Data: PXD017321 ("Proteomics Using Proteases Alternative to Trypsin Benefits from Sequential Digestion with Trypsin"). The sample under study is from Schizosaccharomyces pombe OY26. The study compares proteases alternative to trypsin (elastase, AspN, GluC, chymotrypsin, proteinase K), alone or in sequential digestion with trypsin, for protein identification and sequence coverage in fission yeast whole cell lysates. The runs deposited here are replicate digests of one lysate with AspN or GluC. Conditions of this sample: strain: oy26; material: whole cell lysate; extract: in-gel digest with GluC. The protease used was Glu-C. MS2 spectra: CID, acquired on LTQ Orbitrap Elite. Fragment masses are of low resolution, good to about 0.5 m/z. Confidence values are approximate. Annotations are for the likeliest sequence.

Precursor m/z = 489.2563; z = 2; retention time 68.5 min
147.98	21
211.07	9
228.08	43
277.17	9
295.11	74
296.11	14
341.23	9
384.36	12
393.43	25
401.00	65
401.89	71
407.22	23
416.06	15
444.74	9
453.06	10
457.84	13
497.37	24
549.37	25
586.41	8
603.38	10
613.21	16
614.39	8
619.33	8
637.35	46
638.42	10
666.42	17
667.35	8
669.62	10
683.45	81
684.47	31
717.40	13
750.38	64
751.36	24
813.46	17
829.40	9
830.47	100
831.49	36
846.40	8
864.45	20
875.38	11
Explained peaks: 147.98 [y1+ +E]; 295.11 [y2+ +F]; 637.35 [y5+ +RGE]; 750.38 [y6+ +I]; 864.45 [y7+ +N]; 228.08 [b2+ +LN]; 341.23 [b3+ +I]; 497.37 [b4+ +R]; 683.45 [b6+ +GE]; 830.47 [b7+ +F]; 277.17 [y2-H2O+]; 619.33 [y5-H2O+]; 846.40 [y7-H2O+]; 211.07 [b2-NH3+]; 666.42 [b6-NH3+]; 813.46 [b7-NH3+]; 638.42 [y5+ iso1]; 667.35 [b6-NH3+ iso1]; 684.47 [b6+ iso1]; 751.36 [y6+ iso1]; 831.49 [b7+ iso1]
Peptide candidates: {"LNIRGEFE": "secure"}
Formula: C43H68N12O14 | Monoisotopic mass: 976.4978 Da | Precursor error: +0.3 ppm | Cleavages seen: 6 of 7 | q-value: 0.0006 | Source protein: Farnesyl pyrophosphate synthase (fps1, O14230) | Neutral mass: 976.498 Da | Stretches of unproven order: G5-E6